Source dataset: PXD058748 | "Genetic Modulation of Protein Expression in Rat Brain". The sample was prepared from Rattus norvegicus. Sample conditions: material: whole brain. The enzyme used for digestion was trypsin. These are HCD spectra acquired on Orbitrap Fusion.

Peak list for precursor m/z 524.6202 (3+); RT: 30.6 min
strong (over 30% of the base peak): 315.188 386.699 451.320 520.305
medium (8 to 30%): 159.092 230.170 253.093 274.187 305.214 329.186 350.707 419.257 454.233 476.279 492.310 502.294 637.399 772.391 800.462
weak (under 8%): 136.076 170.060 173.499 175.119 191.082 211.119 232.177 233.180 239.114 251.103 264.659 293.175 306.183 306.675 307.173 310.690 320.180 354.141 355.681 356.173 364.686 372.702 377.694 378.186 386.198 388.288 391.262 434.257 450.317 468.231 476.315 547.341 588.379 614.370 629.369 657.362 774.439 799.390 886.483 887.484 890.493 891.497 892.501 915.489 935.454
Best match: [TMTpro]-NTHDYWK[TMTpro]
Confidence: 0.99
PTMs: a TMTpro tag on the N-terminus and a TMTpro tag on K7 | Theoretical neutral mass: 1570.8389 Da | Mass error: -0.1 ppm | From protein: inorganic diphosphatase (Ppa1, Q499R7) | Location: 264-270 | Taxon: Rattus norvegicus | Stretches of unproven order: none
Annotated peaks:
136.08 Imm-Y
159.09 Imm-W
211.12 internal TH-CO
239.11 internal TH
253.09 internal HD
305.21 whole tag
310.69 y2-NH3^2
320.18 b3-H2O^2
329.19 b3^2
354.14 internal THD
377.69 b4-H2O^2
378.19 b4-NH3^2
386.70 b4^2
391.26 a1
419.26 b1
451.32 y1
468.23 b5^2
492.31 a2
502.29 b2-H2O
520.31 b2
629.37 a3
637.40 y2
657.36 b3
772.39 b4
800.46 y3
915.49 y4
935.45 b5